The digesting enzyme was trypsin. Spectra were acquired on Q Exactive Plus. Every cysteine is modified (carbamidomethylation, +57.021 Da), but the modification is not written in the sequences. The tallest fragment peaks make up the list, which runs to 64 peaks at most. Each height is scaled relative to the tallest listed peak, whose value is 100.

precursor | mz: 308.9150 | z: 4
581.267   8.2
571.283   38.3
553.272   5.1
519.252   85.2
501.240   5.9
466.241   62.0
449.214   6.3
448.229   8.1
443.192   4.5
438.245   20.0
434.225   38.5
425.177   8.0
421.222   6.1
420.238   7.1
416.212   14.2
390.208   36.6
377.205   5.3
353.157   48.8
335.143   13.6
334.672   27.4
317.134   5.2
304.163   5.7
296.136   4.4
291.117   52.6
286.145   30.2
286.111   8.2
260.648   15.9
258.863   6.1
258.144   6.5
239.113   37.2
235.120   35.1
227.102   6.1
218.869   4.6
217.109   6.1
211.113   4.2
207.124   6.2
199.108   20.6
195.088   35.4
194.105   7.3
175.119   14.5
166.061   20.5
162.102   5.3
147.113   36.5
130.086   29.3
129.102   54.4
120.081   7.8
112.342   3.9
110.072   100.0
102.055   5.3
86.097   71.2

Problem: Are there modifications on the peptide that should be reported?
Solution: Nope.

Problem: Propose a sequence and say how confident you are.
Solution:
1. HTNLVPHGTEK (99%)

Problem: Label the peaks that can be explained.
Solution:
86.097: imm(L/I)
102.055: imm(E)
110.072: imm(H)
129.102: y1-H2O+
130.086: y1-NH3+
147.113: y1+
195.088: internal HG
207.124: internal PH-CO
235.120: internal PH
239.113: b2+
258.144: y2-H2O+
286.145: y5++
296.136: internal HGT
334.672: y6++
335.143: b3-H2O+
353.157: b3+
377.205: y3+
416.212: y4-H2O+
425.177: internal HGTE
434.225: y4+
438.245: a4+
448.229: b4-H2O+
449.214: b4-NH3+
466.241: b4+
553.272: y5-H2O+
571.283: y5+

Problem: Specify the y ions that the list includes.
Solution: y1, y3, y4, y5 and y6.